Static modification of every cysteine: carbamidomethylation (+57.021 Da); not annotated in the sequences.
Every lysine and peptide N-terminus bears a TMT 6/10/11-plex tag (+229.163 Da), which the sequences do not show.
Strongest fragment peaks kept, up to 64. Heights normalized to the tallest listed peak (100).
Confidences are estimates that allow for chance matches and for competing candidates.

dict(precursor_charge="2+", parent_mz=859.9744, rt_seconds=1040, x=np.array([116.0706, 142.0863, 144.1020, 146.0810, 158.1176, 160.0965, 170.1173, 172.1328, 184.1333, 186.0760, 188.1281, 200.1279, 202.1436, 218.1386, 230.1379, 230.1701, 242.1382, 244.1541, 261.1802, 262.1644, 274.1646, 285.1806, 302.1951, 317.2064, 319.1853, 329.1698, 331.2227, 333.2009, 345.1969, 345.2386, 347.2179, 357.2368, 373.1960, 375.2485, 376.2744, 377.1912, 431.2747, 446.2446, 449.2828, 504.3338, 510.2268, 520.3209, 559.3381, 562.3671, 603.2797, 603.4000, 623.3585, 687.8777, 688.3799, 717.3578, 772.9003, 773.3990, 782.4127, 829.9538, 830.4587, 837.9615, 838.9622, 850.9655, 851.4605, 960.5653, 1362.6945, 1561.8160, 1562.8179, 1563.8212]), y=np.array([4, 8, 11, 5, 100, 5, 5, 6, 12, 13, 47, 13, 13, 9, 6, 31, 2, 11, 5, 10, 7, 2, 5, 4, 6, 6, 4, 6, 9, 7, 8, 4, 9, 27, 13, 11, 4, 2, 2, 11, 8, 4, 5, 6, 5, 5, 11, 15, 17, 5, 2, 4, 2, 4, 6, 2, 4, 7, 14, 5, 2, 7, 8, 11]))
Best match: DEERGQTAVQK
Conf.: 99%
Runners-up: n/a
Molecular formula: C66[13C]8H125N19[15N]2O25; Calculated mass: 1717.9365 Da; Error: -1.3 ppm; Source protein: Carbonyl reductase [NADPH] 1 (Cbr1, P48758)
Identified fragments: 376.27 -> y1, 504.33 -> y2, 603.40 -> y3, 960.57 -> y7, 623.36 -> y9 2+, 687.88 -> y10 2+, 345.20 -> b1, 603.28 -> b3, 446.24 -> a2, 850.97 -> p-H2O 2+, 851.46 -> p-NH3 2+, 230.17 -> cleaved tag, 688.38 -> y10 2+ isotope

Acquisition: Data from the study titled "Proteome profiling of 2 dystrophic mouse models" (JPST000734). The sample comes from Mus musculus. Conditions of this sample: strain: C57BL/6 background; material: tibialis anterior muscle; health: mixed: healthy and Duchenne muscular dystrophy models; multiplexed genotypes: wild type, mdx, mdx52 (3 mice each); fraction: IEF fraction 55. Enzymatic digestion was performed using trypsin. Instrument and fragmentation method: Q Exactive, HCD.